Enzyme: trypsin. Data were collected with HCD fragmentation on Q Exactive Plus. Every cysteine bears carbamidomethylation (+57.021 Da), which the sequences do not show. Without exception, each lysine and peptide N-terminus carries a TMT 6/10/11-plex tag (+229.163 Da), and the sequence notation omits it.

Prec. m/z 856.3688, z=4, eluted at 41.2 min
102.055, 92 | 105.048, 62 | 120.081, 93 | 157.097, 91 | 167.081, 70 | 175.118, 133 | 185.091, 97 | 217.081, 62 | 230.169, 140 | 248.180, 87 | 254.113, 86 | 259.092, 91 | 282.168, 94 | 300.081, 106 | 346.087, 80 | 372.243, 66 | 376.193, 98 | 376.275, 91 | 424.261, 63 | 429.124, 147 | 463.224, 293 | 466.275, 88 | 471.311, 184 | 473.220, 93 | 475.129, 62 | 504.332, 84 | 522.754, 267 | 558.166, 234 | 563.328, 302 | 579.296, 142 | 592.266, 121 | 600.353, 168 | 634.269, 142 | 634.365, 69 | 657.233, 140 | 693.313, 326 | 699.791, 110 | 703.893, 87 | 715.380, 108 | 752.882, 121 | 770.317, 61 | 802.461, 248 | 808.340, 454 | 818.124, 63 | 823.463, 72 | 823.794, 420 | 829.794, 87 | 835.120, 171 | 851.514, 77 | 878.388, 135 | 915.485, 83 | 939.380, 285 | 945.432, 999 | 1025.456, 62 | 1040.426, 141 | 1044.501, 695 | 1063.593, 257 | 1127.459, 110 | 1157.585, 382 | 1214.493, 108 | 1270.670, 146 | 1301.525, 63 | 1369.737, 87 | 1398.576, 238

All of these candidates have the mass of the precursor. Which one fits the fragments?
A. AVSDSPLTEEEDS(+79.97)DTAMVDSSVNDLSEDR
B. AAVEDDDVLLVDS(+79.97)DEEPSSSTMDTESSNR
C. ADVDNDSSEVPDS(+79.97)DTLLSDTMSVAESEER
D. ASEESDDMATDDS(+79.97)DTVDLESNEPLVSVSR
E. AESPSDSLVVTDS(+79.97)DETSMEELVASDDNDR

B

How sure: near certain, 99%
Annotated peaks: 175.118 [y(1) +R]; 376.193 [y(3) +SN]; 463.224 [y(4) +S]; 592.266 [y(5) +E]; 693.313 [y(6) +T]; 808.340 [y(7) +D]; 939.380 [y(8) +M]; 1040.426 [y(9) +T]; 1127.459 [y(10) +S]; 1214.493 [y(11) +S]; 1301.525 [y(12) +S]; 1398.576 [y(13) +P]; 699.791 [y(13)(2+)]; 372.243 [b(2) +AA]; 471.311 [b(3) +V]; 600.353 [b(4) +E]; 715.380 [b(5) +D]; 945.432 [b(7) +DD]; 1044.501 [b(8) +V]; 1157.585 [b(9) +L]; 1270.670 [b(10) +L]; 1369.737 [b(11) +V]; 157.097 [int(PS-28)]; 167.081 [int(PS-18)]; 185.091 [int(PS)]; 217.081 [int(DT)]; 259.092 [int(EE)]; 346.087 [int(DDD)]; 475.129 [int(EDDD)]; 102.055 [immonium E]; 230.169 [tag ion]